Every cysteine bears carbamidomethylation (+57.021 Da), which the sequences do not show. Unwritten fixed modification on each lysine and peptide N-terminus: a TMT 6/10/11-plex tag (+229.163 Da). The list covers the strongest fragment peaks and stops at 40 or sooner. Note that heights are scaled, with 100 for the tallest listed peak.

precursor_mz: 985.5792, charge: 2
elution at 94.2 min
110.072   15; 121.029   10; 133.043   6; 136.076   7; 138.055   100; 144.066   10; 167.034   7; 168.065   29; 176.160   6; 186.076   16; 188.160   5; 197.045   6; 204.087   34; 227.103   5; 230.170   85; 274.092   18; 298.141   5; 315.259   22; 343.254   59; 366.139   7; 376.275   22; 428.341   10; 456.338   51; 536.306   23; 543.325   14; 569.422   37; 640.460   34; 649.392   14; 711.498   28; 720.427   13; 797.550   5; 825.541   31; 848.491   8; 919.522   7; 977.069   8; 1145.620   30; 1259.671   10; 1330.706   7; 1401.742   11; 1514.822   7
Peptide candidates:
1. LILAANPEAQALCK, probability 99%
PTMs: only the fixed ones; Formula: C82[13C]8H154N20[15N]2O24S; Calculated mass: 1969.1436 Da; Mass error: +0.1 ppm; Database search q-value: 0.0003; Protein's organism: Canis lupus; Precursor neutral mass: 1969.144 Da; Residues whose order the peaks leave open: P7-E8
Fragment assignments:
- 133.04: Imm-C(cam)
- 227.10: int. PE
- 230.17: tag ion
- 298.14: int. PEA
- 315.26: a1
- 343.25: b1
- 376.28: y1
- 428.34: a2
- 456.34: b2
- 536.31: y2
- 569.42: b3
- 640.46: b4
- 649.39: y3
- 711.50: b5
- 720.43: y4
- 797.55: a6
- 825.54: b6
- 848.49: y5
- 919.52: y6
- 977.07: parent-NH3^2
- 1145.62: y8
- 1259.67: y9
- 1330.71: y10
- 1401.74: y11
- 1514.82: y12

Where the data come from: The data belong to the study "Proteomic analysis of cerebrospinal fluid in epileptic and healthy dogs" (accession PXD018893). Sample origin: Canis lupus familiaris. Recorded for this sample: material: cerebrospinal fluid. The enzyme used for digestion was trypsin. MS/MS acquired on Q Exactive Plus.